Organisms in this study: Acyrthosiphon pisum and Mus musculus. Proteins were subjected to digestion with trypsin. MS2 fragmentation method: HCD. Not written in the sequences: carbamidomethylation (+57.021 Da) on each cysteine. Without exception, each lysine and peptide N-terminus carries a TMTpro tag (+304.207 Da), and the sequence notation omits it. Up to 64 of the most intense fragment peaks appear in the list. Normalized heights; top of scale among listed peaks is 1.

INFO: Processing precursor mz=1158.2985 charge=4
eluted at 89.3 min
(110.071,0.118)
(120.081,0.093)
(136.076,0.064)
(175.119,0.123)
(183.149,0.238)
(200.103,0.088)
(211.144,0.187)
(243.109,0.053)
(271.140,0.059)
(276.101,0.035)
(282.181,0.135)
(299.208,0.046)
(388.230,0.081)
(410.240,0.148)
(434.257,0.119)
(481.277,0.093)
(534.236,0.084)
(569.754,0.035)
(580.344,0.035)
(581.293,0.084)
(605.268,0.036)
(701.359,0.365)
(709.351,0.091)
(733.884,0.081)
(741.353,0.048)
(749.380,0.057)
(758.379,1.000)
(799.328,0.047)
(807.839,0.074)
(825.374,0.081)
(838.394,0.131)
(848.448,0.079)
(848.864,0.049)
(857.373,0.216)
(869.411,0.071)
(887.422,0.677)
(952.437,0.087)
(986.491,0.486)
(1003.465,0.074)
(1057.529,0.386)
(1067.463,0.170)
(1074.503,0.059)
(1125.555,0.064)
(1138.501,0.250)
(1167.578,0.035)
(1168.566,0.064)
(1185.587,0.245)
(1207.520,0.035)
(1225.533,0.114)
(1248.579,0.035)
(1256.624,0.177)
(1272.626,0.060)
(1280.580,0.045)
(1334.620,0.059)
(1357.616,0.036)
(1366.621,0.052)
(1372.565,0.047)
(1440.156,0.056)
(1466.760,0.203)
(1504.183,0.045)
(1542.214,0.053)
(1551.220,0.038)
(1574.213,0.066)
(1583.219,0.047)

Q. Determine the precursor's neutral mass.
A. 4629.165 Da; that is (m/z − 1.00728) times 4.

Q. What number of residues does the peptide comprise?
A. 39 residues long.

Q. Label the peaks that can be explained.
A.
mz,ion
175.12,y1 +R
388.23,y3 +NV
701.36,y6 +PSE
758.38,y7 +G
887.42,y8 +E
986.49,y9 +V
1057.53,y10 +A
1185.59,y11 +Q
1256.62,y12 +A
1466.76,y14 +PL
733.88,y14²⁺
434.26,b1 +E
581.29,b2 +M[Oxidation]
709.35,b3 +Q
838.39,b4 +E
952.44,b5 +N
1067.46,b6 +D
1138.50,b7 +A
1225.53,b8 +S
1372.57,b9 +M[Oxidation]
741.35,y7-NH3
869.41,y8-H2O
1167.58,y11-H2O
1168.57,y11-NH3
1003.47,b6-CH4SO
1074.50,b7-CH4SO
1207.52,b8-H2O
1357.62,b21-NH3²⁺
1574.21,b25-NH3²⁺
183.15,int(PL-CO)
200.10,int(AQ)
211.14,int(PL)
243.11,int(QN)
271.14,int(AQA)
276.10,int(M[Oxidation]Q)
282.18,int(PLA)
410.24,int(PLAQ)
481.28,int(PLAQA)
580.34,int(PLAQAV)
110.07,H immonium
120.08,F immonium
136.08,Y immonium

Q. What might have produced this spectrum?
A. EM[Oxidation]QENDASM[Oxidation]QNVVFDYLHATAFQGTPLAQAVEGPSENVR, 99%

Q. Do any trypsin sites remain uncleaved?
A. No site was missed.

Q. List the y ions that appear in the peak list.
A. y1, y3, y6, y7, y8, y9, y10, y11, y12 and y14.

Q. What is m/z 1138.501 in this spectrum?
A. The peak at m/z 1138.501 comes from b7, that is, the first 7 residues (EMQENDA), charge 1+.

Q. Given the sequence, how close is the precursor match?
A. Compared with the calculated m/z (1158.3001), the error amounts to -1.4 ppm.